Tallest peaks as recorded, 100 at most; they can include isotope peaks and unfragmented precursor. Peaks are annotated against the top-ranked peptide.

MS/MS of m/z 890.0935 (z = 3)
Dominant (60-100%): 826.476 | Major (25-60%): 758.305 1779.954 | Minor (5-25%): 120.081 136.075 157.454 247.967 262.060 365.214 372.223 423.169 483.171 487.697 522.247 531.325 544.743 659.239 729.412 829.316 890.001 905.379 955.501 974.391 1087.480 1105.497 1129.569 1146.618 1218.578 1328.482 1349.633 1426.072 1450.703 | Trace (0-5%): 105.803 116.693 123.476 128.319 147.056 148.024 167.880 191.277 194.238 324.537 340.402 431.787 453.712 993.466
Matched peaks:
ion	m/z
y5	531.325
y7	729.412
y7^2	365.214
y8	826.476
y9	955.501
y10	1129.569
y12	1349.633
y13	1450.703
b6	659.239
b7	758.305
b8	905.379
b10	1105.497
b11	1218.578
b9-18	974.391
b9-18^2	487.697
b10-18	1087.480
F immonium	120.081
Y immonium	136.075
Potential peptides: {"HGGEDYVFSLLTGYC(+71.04)EPPTGVSLR": 0.90}
Chemical formula: C119H178N30O38S
Error: -2.0 ppm
Intensity explained: 60%
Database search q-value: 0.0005
Protein's organism: Mus musculus
Neutral mass: 2667.259 Da
Residues the ladder does not order: H1-Y6, S9-L10, G13-Y14, P18-T19, G20-R24

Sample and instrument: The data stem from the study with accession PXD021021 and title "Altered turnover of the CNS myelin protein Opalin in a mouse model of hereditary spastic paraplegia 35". Sample organism: Mus musculus. Recorded for this sample: material: brain myelin; mixed conditions: wild type and FA2H knockout at 6, 13 and 17 months. The protease used was trypsin. Instrument = LTQ Orbitrap Velos. Processing: isotope clusters collapsed and converted to charge 1; other peaks left as measured.